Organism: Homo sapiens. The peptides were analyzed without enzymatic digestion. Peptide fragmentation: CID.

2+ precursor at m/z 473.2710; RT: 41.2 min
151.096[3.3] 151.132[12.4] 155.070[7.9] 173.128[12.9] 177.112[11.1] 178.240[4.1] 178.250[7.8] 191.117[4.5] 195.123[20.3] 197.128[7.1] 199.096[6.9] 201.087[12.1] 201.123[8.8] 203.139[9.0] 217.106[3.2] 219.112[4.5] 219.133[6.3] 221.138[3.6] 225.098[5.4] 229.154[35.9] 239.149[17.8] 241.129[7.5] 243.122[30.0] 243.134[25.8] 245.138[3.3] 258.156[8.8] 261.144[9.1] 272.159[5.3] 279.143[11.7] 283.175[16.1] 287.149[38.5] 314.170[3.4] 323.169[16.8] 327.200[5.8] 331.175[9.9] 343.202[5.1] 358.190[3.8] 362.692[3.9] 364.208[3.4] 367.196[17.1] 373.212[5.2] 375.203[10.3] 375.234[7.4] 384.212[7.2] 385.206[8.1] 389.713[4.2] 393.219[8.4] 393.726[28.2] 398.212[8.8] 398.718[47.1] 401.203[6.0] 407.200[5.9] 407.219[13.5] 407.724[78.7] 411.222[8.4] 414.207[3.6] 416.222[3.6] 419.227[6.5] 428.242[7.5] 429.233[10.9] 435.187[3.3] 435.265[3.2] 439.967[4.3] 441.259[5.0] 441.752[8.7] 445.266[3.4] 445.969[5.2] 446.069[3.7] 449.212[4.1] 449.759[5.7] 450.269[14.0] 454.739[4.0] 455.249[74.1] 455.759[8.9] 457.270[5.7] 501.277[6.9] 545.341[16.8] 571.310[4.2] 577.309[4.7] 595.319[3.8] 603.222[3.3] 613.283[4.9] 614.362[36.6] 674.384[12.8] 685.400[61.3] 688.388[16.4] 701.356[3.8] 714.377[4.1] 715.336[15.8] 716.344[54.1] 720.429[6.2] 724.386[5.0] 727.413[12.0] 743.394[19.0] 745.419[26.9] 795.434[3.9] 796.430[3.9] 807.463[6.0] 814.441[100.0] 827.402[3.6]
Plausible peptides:
1. SIAEGRISL [0.65]
2. SLAEGLRTV [0.05]
3. something unlisted [0.30]
The fragments do not clearly separate these candidates.
Marked peaks for the first candidate:
814.44,b8
407.72,b8++
398.72,b8-H2O++
745.42,y7
545.34,y5
173.13,a2
674.38,y6
727.41,b7
201.12,b2
219.13,y2
401.20,b4
272.16,b3
373.21,y7++
796.43,b8-H2O
414.21,int. AEGR
364.21,b7++
314.17,int. IAE